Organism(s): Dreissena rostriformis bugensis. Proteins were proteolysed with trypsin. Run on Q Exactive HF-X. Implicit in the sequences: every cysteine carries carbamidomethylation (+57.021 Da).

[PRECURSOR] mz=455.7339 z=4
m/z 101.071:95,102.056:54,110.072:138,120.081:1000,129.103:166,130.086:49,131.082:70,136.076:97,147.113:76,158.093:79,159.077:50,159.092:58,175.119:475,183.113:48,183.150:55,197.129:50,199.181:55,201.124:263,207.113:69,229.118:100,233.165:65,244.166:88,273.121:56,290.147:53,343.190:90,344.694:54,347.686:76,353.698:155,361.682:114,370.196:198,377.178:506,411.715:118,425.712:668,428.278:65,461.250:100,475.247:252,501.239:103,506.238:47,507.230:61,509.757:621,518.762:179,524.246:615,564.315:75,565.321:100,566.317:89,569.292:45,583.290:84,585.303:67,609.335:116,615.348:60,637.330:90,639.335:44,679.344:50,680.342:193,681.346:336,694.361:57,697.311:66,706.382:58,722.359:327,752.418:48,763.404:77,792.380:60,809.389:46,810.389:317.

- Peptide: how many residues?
  A total of 15 residues.

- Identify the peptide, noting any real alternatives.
  RPETTHQVSFLFSDR - 0.99

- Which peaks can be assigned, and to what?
  101.071 → immonium Q
102.056 → immonium E
110.072 → immonium H
120.081 → immonium F
158.093 → y1-NH3
175.119 → y1
273.121 → y2-NH3
290.147 → y2
361.682 → b6^2
377.178 → y3
425.712 → b7^2
475.247 → b8^2
506.238 → y4-H2O
509.757 → b9-H2O^2
518.762 → b9^2
524.246 → y4
583.290 → b10-H2O^2
585.303 → b5
637.330 → y5
694.361 → a6
722.359 → b6

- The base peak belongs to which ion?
  At m/z 120.081 the ion is immonium F, which denotes the immonium ion of phenylalanine.

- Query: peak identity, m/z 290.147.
  m/z 290.147 corresponds to y2, i.e. the last 2 residues (DR), charge 1+.

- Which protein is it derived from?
  Catalase (DPMN_042125, A0A9D4D0J2, Dreissena polymorpha), residues 191 to 205; the same sequence is also encoded elsewhere (other genes: 4).

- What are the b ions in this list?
  b5, b6, b7, b8 and b9.